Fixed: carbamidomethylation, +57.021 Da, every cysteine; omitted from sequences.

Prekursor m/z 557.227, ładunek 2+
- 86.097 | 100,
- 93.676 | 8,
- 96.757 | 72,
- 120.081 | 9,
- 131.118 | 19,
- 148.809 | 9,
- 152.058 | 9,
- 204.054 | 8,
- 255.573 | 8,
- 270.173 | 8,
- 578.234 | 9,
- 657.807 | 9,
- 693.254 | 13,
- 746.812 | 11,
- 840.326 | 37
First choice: ICFDNECR (highly likely, 90%)
PTMs: only the fixed ones
Formula: C44H68N14O16S2
Calculated mass: 1112.4379 Da
Matched intensity: 51%
Cleavages seen: 3 of 7
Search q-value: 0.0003
Measured neutral mass: 1112.439 Da
Order taken from the database: I1-C2, N5-R8
Fragment assignments:
- immonium L/I, 86.097
- immonium F, 120.081
- y4, 578.234
- y5, 693.254
- y6, 840.326

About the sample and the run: The sample was prepared from Trichoplax sp. H2. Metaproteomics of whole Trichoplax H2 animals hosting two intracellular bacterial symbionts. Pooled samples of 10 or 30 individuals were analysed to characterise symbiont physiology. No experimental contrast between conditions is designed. Protease used: trypsin. The spectra come from Q Exactive, and fragmentation was by HCD.